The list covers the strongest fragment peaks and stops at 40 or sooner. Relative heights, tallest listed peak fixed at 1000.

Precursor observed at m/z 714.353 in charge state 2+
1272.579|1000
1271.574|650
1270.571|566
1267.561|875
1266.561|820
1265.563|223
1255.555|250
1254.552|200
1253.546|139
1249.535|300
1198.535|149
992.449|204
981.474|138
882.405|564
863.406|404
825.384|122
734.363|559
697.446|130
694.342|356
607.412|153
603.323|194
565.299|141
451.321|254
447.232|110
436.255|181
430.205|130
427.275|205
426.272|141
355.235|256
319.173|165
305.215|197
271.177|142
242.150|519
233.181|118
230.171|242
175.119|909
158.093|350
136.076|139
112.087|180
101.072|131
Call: (tmtpro)-MEEMGVQSGR - near certain, 99%
Calculated monoisotopic mass: 1426.6869 Da; Explained intensity: 40%; From protein: Protein CASC3 (Casc3, Q8K3W3); Protein positions: 504-513; Protein's organism: Mus musculus; Observed mass: 1426.691 Da; Residues whose order the peaks leave open: S8-G9
Identified fragments:
1272.579|1000 (n/a)
1271.574|650 (n/a)
1270.571|566 (n/a)
1267.561|875 (n/a)
1266.561|820 (n/a)
1265.563|223 (n/a)
1255.555|250 (n/a)
1254.552|200 (n/a)
1253.546|139 (n/a)
1249.535|300 (n/a)
1198.535|149 (n/a)
992.449|204 (y9)
981.474|138 (b6)
882.405|564 (b5)
863.406|404 (y8)
825.384|122 (b4)
734.363|559 (y7)
697.446|130 (n/a)
694.342|356 (b3)
607.412|153 (n/a)
603.323|194 (y6)
565.299|141 (b2)
451.321|254 (n/a)
447.232|110 (y4)
436.255|181 (b1)
430.205|130 (y4-NH3)
427.275|205 (n/a)
426.272|141 (n/a)
355.235|256 (n/a)
319.173|165 (y3)
305.215|197 (whole tag)
271.177|142 (n/a)
242.150|519 (n/a)
233.181|118 (n/a)
230.171|242 (n/a)
175.119|909 (y1)
158.093|350 (y1-NH3)
136.076|139 (n/a)
112.087|180 (immonium R-NH3)
101.072|131 (immonium Q)

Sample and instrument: The analysed material came from Mus musculus. Sample details: run type: fraction series; material: liver; fraction: 22. enzyme=trypsin. The instrument in this experiment was Orbitrap Exploris 480; ions were fragmented by HCD.